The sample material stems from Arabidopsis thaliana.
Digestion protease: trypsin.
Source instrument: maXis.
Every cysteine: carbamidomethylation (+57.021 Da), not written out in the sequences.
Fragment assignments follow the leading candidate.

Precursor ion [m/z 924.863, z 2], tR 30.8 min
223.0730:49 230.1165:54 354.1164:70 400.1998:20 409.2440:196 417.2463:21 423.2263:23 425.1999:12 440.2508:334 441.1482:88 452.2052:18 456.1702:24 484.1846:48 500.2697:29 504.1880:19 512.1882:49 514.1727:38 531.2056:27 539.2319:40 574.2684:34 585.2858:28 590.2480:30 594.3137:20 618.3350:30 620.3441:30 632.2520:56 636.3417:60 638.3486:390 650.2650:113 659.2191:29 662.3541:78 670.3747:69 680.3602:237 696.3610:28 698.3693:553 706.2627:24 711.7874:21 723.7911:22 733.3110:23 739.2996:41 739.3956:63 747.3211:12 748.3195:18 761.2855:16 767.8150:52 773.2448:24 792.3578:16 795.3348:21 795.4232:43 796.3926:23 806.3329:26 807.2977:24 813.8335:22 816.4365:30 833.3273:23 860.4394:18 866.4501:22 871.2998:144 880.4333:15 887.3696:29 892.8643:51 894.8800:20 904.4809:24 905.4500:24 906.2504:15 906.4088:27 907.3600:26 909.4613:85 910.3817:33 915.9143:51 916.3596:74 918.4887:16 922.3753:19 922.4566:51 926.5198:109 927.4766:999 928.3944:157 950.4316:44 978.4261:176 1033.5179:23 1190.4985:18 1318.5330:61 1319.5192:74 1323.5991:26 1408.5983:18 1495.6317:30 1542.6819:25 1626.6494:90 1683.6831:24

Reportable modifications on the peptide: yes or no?
Yes. Modification(s): oxidation on M12 and oxidation on M17.

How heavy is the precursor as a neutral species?
The neutral mass is 1847.711 Da, from (m/z − 1.00728) × 2.

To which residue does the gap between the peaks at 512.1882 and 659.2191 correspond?
Observed 147.0309, residue mass 147.0354, matched to methionine (M) with oxidation.

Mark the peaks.
223.0730 y2; 354.1164 y3; 441.1482 y4; 512.1882 y5; 514.1727 b5-17; 531.2056 b5; 659.2191 y6; 739.2996 b14-18^2; 748.3195 b14^2; 807.2977 y8-64; 813.8335 b15^2; 833.3273 b16-18^2; 871.2998 y8; 892.8643 precursor-64^2; 916.3596 precursor-17^2; 950.4316 a9; 978.4261 b9; 1190.4985 b11; 1318.5330 y12; 1319.5192 b12-18; 1408.5983 b13; 1495.6317 b14; 1626.6494 b15; 1683.6831 b16

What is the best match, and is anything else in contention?
ADENTPNHVPDM[Oxidation]ASMGM[Oxidation]
Conf.: 0.95
Also possible: none

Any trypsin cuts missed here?
No missed sites.

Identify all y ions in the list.
y2, y3, y4, y5, y6, y8 and y12.

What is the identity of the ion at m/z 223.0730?
m/z 223.0730, ion y2, the last 2 residues (GM), charge 1+.